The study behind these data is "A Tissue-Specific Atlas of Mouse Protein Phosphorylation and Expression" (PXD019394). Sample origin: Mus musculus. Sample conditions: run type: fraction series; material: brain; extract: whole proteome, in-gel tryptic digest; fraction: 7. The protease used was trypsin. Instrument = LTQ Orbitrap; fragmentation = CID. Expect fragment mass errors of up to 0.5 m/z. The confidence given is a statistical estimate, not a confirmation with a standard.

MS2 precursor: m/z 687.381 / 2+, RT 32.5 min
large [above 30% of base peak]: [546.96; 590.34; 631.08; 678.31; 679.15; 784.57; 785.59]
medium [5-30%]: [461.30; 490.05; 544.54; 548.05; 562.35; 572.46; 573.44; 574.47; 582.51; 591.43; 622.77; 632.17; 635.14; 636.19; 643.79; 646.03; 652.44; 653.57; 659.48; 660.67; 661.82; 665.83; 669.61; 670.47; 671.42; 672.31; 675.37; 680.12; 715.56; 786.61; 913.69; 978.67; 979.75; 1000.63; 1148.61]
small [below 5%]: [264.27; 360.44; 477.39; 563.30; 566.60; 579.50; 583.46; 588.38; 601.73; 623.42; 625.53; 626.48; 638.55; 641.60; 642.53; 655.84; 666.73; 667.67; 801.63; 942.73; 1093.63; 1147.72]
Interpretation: LPANH(cam)PLLTGQR
Probability: 90%
Modified residues: carbamidomethylation on H5; Molecular formula: C60H100N20O17; Monoisotopic mass: 1372.7575 Da; Share of listed intensity explained: 54%; Backbone bonds with an ion: 7 of 11; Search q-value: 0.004; Protein's organism: Mus musculus
Peaks accounted for: 461.30 -> y4; 574.47 -> y5; 784.57 -> y7; 978.67 -> y8; 490.05 -> y8++; 546.96 -> y9++; 582.51 -> y10++; 631.08 -> y11++; 590.34 -> b5; 913.69 -> b8; 264.27 -> b3-H2O; 572.46 -> b5-H2O; 562.35 -> a5; 659.48 -> a6; 573.44 -> b5-NH3 or y10-H2O++; 670.47 -> y6-NH3 or b6-NH3; 678.31 -> p-H2O++; 591.43 -> b5 isotope; 785.59 -> y7 isotope; 979.75 -> y8 isotope